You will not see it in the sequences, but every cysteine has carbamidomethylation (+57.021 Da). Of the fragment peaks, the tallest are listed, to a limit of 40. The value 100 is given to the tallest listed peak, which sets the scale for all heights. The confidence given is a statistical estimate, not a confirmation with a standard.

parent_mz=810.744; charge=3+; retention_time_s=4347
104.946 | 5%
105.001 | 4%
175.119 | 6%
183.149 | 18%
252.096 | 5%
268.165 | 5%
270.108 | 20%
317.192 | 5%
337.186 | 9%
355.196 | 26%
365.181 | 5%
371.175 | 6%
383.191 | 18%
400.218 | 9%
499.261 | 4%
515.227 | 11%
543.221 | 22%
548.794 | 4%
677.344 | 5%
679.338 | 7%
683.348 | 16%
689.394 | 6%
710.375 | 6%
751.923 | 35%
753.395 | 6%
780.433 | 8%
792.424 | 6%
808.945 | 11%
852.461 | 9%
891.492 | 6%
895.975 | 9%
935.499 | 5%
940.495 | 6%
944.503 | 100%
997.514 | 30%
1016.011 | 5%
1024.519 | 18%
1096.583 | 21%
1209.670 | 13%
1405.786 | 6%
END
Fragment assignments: y21^2 = 944.503 | y16^2 = 751.923 | y11 = 997.514 | a4 = 355.196 | b5 = 543.221 | y12 = 1096.583 | b3 = 270.108 | b4 = 383.191 | y22^2 = 1024.519 | y13 = 1209.670 | a5 = 515.227 | y18^2 = 808.945 | y20^2 = 895.975 | y19^2 = 852.461 | y17^2 = 780.433 | int PIC = 371.175 | y7 = 689.394 | y10 = 940.495 | y15 = 1405.786 | y1 = 175.119 | y24^3 = 753.395 | y21-H2O^2 = 935.499 | y22-NH3^2 = 1016.011 | b4-H2O = 365.181 | b3-H2O = 252.096 | int GPI = 268.165 | y3 = 317.192 | y12^2 = 548.794 | y11^2 = 499.261
Best match: DGPICPSSGGPPVIVGGGHSATIAAR
P(correct): 99%
Modifications: only the fixed ones
Chemical formula: C103H168N32O34S
Share of listed intensity explained: 82%
Bonds covered: 17 of 25
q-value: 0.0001
From protein: AB hydrolase-1 domain-containing protein (AXG93_3988s1140, A0A176VLS5)
Species: Marchantia polymorpha
Precursor neutral mass: 2429.210 Da
Residues whose order the peaks leave open: D1-G2, P12-V13, G17-H19, S20-I23

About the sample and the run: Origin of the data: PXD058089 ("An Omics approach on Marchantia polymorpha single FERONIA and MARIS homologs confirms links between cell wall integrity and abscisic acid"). This sample is of Marchantia polymorpha origin. Sample conditions: run type: fraction series; material: thallus with rhizoids; pooled conditions: Tak-1, Tak-2, Mpfer-1, Mpmri-1; extract: strong cation exchange fractionation; fraction: SCX fraction 7. The digesting enzyme was trypsin. These are HCD spectra acquired on Q Exactive Plus.